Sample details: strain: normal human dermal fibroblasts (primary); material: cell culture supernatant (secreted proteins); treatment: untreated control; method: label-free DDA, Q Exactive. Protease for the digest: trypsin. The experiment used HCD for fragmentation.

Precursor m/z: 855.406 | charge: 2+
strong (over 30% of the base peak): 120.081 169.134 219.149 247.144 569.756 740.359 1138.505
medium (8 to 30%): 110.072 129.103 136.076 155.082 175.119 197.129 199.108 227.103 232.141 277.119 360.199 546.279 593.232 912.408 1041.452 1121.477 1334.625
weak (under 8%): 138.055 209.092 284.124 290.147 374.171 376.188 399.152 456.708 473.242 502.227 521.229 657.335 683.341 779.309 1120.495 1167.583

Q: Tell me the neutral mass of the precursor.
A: 1708.797 Da, which is the difference m/z − 1.00728 multiplied by 2.

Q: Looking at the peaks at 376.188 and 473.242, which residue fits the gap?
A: A residue mass of 97.053, that of proline (P), matches the observed gap of 97.054.

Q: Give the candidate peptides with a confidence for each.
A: VFEPVPEGDGHWQGR
Chance of being right: 99%

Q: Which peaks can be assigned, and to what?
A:
ion	m/z
imm. H	110.072
imm. F	120.081
internal-PV-CO	169.134
y1	175.119
internal-PV	197.129
internal-EP-CO	199.108
internal-EP-H2O	209.092
a2	219.149
internal-EP	227.103
y2	232.141
b2	247.144
internal-FE	277.119
internal-PEG	284.124
y3	360.199
internal-FEP	374.171
b3	376.188
internal-PEGD	399.152
y8 2+	456.708
b4	473.242
y9 2+	521.229
y4	546.279
y10 2+	569.756
internal-PEGDGH	593.232
y5	683.341
y6	740.359
y8	912.408
y9	1041.452
y10-H2O	1120.495
y10-NH3	1121.477
y10	1138.505
y12	1334.625

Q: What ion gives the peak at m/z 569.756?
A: It is y10 2+ at m/z 569.756: the last 10 residues (PEGDGHWQGR), charge 2+.